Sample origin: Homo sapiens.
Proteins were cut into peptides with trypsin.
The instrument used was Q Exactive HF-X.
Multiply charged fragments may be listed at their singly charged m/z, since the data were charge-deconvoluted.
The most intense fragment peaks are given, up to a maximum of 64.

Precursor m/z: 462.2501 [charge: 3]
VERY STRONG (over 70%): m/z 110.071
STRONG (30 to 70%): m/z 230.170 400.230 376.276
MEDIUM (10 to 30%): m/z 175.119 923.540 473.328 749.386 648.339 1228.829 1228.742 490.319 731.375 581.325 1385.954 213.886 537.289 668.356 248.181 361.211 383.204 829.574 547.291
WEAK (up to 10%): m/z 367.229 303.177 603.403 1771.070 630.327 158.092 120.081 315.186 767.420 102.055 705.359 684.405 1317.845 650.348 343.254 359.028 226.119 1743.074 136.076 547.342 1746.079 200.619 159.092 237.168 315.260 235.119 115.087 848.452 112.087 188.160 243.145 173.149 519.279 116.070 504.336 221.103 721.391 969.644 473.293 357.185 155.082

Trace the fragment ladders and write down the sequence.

The precursor has m/z 462.2501 and charge 3+, which gives a neutral mass of 1383.728 Da.

Start at 19.018 (water plus a proton) and follow the y series from the C-terminus:
y1 175.119: +156.101 = R
y? 303.177: +128.058 = a gap that may be Q, or A + G (this step gives no order)
y? 400.230: +97.053 = P
y? 537.289: +137.059 = H
Remainder from the last y ion to MH+: 847.45 = a stretch that the mass alone does not identify

b ladder (N-terminus first), start = proton (1.007):
b1 361.211: +360.204 = M with the terminal +229.16
b2 547.291: +186.080 = W
b3 648.339: +101.048 = T
b4 749.386: +101.047 = T
b5 848.452: +99.066 = V

These singly charged ions give only part of the sequence: [TMT6plex]-MWTTVHP<128.058>R.

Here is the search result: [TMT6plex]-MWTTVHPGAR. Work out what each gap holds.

The gap of 128.058 is GA, calculated 128.059.
Whole peptide: calculated 1383.728 Da, measured 1383.728.

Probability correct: 0.99
Fragment assignments: {"H immonium": 110.071, "R-NH3 immonium": 112.087, "internal-PG": 155.082, "y1-NH3": 158.092, "W immonium": 159.092, "y1": 175.119, "y4 2+": 200.619, "internal-PGA": 226.119, "intact tag": 230.170, "internal-HP": 235.119, "y3": 303.177, "b1": 361.211, "y4-NH3": 383.204, "y4": 400.230, "y5": 537.289, "b2": 547.291, "b3-H2O": 630.327, "b3": 648.339, "a4": 721.391, "b4-H2O": 731.375, "b4": 749.386, "b5": 848.452}